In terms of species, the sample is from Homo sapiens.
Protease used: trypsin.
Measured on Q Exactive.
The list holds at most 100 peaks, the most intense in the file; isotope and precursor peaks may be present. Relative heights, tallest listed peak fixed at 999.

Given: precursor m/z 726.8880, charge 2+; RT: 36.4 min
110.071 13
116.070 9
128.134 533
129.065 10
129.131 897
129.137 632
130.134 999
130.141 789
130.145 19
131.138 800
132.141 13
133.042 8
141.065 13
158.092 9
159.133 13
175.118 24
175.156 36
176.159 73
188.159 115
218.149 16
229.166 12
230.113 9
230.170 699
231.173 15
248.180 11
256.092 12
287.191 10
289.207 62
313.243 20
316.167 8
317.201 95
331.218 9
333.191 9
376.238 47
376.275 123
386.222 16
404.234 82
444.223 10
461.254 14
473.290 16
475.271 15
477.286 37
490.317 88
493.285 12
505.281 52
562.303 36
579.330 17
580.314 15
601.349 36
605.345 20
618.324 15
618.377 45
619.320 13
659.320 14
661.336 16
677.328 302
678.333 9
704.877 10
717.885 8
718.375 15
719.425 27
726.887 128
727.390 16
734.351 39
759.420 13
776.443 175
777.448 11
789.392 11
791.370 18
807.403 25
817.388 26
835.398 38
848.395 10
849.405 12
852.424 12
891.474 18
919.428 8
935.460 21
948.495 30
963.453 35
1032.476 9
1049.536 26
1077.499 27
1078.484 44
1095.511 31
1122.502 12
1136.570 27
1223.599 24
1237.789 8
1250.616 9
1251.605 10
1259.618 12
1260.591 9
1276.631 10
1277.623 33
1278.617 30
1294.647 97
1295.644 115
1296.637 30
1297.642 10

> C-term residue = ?
Lysine (K).

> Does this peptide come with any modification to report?
Yes, list a TMT 6/10/11-plex tag on the N-terminus and a TMT 6/10/11-plex tag on K10.

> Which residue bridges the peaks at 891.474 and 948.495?
The spacing comes out at 57.021. That corresponds to glycine (G), residue mass 57.021.

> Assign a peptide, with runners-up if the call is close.
[TMT6plex]-SSTGDGTQNK[TMT6plex]
Certainty: 99%

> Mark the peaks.
376.275 is y1, 490.317 is y2, 618.377 is y3, 719.425 is y4, 776.443 is y5, 891.474 is y6, 948.495 is y7, 1049.536 is y8, 1136.570 is y9, 317.201 is b1, 404.234 is b2, 505.281 is b3, 562.303 is b4, 677.328 is b5, 734.351 is b6, 835.398 is b7, 963.453 is b8, 1077.499 is b9, 473.290 is y2-NH3, 601.349 is y3-NH3, 759.420 is y5-NH3, 386.222 is b2-H2O, 659.320 is b5-H2O, 817.388 is b7-H2O, 289.207 is a1, 376.238 is a2, 477.286 is a3, 807.403 is a7, 935.460 is a8, 717.885 is parent-H2O^2, 718.375 is parent-NH3^2, 726.887 is parent^2, 230.113 is int TQ, 230.170 is tag ion, 128.134 is tag reporter, 129.131 is tag reporter, 129.137 is tag reporter, 130.134 is tag reporter, 130.141 is tag reporter, 130.145 is tag reporter, 131.138 is tag reporter, 132.141 is tag reporter isotope, 231.173 is tag ion isotope, 678.333 is b5 isotope, 727.390 is parent^2 isotope, 777.448 is y5 isotope

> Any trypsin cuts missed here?
None were missed.

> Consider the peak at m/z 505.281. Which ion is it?
m/z 505.281 corresponds to b3, i.e. the first 3 residues (SST), charge 1+.

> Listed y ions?
y1, y2, y3, y4, y5, y6, y7, y8 and y9.